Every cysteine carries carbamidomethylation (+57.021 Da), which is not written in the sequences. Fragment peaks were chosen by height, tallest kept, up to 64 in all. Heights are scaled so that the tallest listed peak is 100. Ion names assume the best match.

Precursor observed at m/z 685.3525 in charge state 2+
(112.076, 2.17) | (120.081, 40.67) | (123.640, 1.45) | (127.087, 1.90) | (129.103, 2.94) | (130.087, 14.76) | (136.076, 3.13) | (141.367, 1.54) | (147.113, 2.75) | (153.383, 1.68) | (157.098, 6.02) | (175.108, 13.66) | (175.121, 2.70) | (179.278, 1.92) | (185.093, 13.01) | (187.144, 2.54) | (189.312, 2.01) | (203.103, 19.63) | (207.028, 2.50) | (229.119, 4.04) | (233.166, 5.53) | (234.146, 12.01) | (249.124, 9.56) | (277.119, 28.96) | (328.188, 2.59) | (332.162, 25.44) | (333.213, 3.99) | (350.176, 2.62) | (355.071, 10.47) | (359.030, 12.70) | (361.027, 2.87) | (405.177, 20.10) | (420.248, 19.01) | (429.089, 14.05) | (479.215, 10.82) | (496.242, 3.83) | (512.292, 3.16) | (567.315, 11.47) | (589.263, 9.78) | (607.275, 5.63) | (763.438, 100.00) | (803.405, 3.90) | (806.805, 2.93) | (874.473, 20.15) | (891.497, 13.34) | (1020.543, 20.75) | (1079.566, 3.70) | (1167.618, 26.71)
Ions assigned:
147.11 → y1 +K
234.15 → y2 +S
333.21 → y3 +V
420.25 → y4 +S
567.32 → y5 +F
763.44 → y7 +PV
891.50 → y8 +Q
1020.54 → y9 +E
1167.62 → y10 +F
203.10 → b2 +TT
350.18 → b3 +F
479.22 → b4 +E
607.28 → b5 +Q
803.41 → b7 +PV
129.10 → y1-18
130.09 → y1-17
874.47 → y8-17
185.09 → b2-18
332.16 → b3-18
589.26 → b5-18
175.11 → a2
249.12 → int(TF)
277.12 → int(FE)
405.18 → int(FEQ)
120.08 → imm. F
What it could be:
* TTFEQPVFSVSK, probability 0.99
Mass error: -1.5 ppm

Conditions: The sample originates from Homo sapiens. Fragmentation used: HCD.